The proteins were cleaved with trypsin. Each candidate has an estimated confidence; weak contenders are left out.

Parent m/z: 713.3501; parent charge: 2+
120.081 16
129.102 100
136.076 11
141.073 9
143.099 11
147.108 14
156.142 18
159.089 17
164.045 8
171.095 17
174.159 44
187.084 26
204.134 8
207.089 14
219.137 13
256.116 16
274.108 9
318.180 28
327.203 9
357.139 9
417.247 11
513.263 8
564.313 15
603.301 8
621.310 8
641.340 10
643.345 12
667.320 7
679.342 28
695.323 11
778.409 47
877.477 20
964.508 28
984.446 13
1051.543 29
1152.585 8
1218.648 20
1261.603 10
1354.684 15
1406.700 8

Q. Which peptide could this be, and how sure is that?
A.
1) ADSTSSVVDFVNGK, 90%

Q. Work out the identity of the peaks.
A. [(120.081, "F immonium"), (129.102, "y1-H2O"), (204.134, "y2"), (274.108, "b3"), (318.180, "y3"), (357.139, "b4-H2O"), (417.247, "y4"), (564.313, "y5"), (679.342, "y6"), (778.409, "y7"), (877.477, "y8"), (964.508, "y9"), (1051.543, "y10"), (1152.585, "y11")]